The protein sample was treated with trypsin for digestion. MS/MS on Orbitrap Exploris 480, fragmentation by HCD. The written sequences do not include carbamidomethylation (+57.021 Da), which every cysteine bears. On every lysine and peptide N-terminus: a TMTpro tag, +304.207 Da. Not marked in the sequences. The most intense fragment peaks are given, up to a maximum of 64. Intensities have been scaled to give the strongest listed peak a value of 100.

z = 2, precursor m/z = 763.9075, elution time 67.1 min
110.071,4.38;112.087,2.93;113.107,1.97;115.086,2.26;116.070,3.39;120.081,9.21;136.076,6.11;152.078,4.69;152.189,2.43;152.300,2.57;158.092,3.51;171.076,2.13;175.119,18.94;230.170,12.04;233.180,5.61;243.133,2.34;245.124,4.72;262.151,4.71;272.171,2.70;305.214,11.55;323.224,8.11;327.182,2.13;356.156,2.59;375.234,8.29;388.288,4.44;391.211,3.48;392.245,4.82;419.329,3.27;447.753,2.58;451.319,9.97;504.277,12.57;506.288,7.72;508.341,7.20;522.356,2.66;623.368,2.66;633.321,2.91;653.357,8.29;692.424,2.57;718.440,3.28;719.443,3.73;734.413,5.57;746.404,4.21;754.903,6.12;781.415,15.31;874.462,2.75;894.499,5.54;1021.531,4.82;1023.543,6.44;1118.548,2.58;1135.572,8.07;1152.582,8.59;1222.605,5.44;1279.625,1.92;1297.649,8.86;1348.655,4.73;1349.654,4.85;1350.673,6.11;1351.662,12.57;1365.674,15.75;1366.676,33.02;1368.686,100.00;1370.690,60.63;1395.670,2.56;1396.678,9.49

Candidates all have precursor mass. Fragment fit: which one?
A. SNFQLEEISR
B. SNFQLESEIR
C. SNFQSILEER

Best fit: A
Matches among the b and y ions: 16 for A, 13 for B and 9 for C.

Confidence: secure, 99%
Explained peaks: 175.119 is y1 | 262.151 is y2 | 375.234 is y3 | 504.277 is y4 | 633.321 is y5 | 746.404 is y6 | 874.462 is y7 | 1021.531 is y8 | 1135.572 is y9 | 392.245 is b1 | 506.288 is b2 | 653.357 is b3 | 781.415 is b4 | 894.499 is b5 | 1023.543 is b6 | 1152.582 is b7 | 158.092 is y1-NH3 | 245.124 is y2-NH3 | 1118.548 is y9-NH3 | 754.903 is precursor-H2O^2+ | 112.087 is Imm-R-NH3 | 120.081 is Imm-F | 305.214 is cleaved tag